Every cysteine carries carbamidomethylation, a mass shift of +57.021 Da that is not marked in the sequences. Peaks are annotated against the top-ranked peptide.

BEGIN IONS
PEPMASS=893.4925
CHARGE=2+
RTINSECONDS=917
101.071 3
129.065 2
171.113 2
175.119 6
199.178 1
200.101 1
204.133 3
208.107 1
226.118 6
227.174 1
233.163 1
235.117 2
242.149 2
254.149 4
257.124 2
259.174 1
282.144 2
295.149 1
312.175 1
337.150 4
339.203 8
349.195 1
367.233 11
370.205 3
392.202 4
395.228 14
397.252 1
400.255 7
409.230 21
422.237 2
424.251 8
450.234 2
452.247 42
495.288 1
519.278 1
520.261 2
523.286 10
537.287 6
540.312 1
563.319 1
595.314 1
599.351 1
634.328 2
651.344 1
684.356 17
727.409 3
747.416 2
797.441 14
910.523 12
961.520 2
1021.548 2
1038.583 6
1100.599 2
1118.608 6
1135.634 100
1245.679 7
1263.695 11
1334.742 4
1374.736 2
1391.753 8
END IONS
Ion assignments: y1 175.119 | y2 312.175 | y3 409.230 | y4 537.287 | y5 684.356 | y6 797.441 | y7 910.523 | y8 1038.583 | y9 1135.634 | y10 1263.695 | y12 1391.753 | b3 282.144 | b4 395.228 | b5 452.247 | b6 523.286 | b7 651.344 | y2-17 295.149 | y3-17 392.202 | y4-18 519.278 | y4-17 520.261 | y8-17 1021.548 | y9-17 1118.608 | y12-17 1374.736 | a3 254.149 | a4 367.233 | a6 495.288 | int. GA 129.065 | int. GI 171.113 | int. IL-28 199.178 | int. AQ 200.101 | int. QP 226.118 | int. IL 227.174 | int. PH 235.117 | int. QL 242.149 | int. GAQ 257.124 | int. PQL 339.203 | int. LGAQ 370.205 | int. PQLIF 599.351 | int. PQLIFQ 727.409 | imm. Q 101.071
Rank 1: (-17.03)-QGILGAQPQLIFQPHR
Chance of being right: 99%
Monoisotopic mass: 1784.9686 Da
Intensity explained: 86%
Bond coverage: 13 of 15
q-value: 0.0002

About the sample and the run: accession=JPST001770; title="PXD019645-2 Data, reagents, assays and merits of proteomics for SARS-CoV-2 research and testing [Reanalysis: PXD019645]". The digest was prepared with trypsin. Instrument of acquisition: Orbitrap Fusion Lumos.